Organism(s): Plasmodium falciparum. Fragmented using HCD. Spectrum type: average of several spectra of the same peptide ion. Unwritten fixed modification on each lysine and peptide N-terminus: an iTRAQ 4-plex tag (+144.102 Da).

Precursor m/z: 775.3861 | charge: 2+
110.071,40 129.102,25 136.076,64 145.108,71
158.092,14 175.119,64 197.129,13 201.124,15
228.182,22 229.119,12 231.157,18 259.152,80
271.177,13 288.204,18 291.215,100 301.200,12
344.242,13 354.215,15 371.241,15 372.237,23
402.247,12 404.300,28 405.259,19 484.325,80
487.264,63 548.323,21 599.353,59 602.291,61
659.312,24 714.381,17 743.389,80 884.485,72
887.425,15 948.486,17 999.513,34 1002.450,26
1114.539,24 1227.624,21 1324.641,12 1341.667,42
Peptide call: NLDDGIDDIM(ox)LR
Est. probability: 99%
Not ruled out: none found
Modified residues: oxidation on M10
Formula: C61[13C]3H108N17[15N]O24S
Monoisotopic mass: 1548.7576 Da
Share of listed intensity explained: 69%
Cleavages seen: 9 of 11
Order taken from the database: I6-D7, I9-M10
Peak assignments: 259.152 is b1, 743.389 is parent-CH4SO(2+), 484.325 is y4-CH4SO, 884.485 is y8-CH4SO, 145.108 is whole tag, 175.119 is y1, 487.264 is b3, 602.291 is b4, 599.353 is y5-CH4SO, 999.513 is y9-CH4SO, 1002.450 is b8, 1114.539 is y10-CH4SO, 659.312 is b5, 372.237 is b2, 1227.624 is y11-CH4SO, 548.323 is y4, 231.157 is a1, 288.204 is y2, 714.381 is y6-CH4SO, 948.486 is y8, 887.425 is b7, 371.241 is y3-CH4SO, 158.092 is y1-NH3, 271.177 is y2-NH3, 344.242 is a2